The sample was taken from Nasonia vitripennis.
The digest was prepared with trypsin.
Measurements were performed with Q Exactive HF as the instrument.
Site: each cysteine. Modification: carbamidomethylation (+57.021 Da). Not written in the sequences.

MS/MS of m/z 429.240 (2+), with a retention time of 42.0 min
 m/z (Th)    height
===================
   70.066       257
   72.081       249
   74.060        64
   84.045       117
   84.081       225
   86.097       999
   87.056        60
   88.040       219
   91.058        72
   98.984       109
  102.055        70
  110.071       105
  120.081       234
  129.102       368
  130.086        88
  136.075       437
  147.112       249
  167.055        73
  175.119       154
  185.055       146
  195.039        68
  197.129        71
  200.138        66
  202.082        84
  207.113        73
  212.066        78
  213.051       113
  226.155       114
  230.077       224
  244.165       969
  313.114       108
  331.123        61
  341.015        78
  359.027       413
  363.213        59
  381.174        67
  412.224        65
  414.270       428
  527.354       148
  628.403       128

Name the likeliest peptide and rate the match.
{"DNTLGLPK": 0.99}

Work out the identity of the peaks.
70.066,Imm-P
74.060,Imm-T
84.081,Imm-K-NH3
86.097,Imm-L/I
87.056,Imm-N
88.040,a1
129.102,y1-H2O
130.086,y1-NH3
147.112,y1
202.082,a2
212.066,b2-H2O
213.051,b2-NH3
226.155,y2-H2O
230.077,b2
244.165,y2
313.114,b3-H2O
331.123,b3
363.213,y7-NH3++
414.270,y4
527.354,y5
628.403,y6

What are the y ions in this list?
y1, y2, y4, y5 and y6.

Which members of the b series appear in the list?
b2 and b3.

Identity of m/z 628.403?
The signal at m/z 628.403 is annotated y6: the last 6 residues (TLGLPK), charge 1+.

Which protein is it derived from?
Mitochondrial-processing peptidase subunit alpha (100120518, A0A7M6W5R0), residues 223 to 230.